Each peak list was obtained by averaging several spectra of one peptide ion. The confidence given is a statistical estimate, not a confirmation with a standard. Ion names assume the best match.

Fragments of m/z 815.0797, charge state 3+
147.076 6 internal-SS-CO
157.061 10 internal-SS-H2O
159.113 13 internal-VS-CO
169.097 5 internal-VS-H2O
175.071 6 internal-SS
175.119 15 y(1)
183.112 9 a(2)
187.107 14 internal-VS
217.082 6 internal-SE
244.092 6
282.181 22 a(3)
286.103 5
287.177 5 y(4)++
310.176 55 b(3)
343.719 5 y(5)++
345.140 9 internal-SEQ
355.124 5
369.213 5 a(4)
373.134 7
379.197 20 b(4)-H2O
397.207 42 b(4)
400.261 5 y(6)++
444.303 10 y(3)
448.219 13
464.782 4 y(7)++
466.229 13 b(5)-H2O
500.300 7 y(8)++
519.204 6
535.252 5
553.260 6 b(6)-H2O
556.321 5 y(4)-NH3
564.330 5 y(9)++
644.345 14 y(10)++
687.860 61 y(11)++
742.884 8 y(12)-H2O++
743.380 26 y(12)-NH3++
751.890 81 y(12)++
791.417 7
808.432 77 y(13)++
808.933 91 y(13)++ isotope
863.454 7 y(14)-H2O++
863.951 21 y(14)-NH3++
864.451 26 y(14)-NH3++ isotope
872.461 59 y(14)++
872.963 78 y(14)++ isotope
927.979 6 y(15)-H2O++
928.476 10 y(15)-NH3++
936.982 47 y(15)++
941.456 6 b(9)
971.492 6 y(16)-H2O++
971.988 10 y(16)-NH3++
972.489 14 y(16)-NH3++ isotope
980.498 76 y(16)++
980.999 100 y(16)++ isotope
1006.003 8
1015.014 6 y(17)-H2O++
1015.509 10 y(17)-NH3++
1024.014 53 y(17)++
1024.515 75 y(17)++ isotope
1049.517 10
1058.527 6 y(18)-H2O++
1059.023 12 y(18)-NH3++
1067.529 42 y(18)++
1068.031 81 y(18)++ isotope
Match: Q[Gln->pyro-Glu]VVSSSEQLQSC[Carbamidomethyl]QAEIIELRR - 0.99
PTMs: cyclisation to pyroglutamate on Q1 and carbamidomethylation on C12
Molecular formula: C101H171N31O37S
Calculated monoisotopic mass: 2442.2173 Da
Share of listed intensity explained: 95%
Order not shown by the fragments: Q1-V3, L19-R20

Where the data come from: Material from Homo sapiens was analysed. Peptides were fragmented with HCD.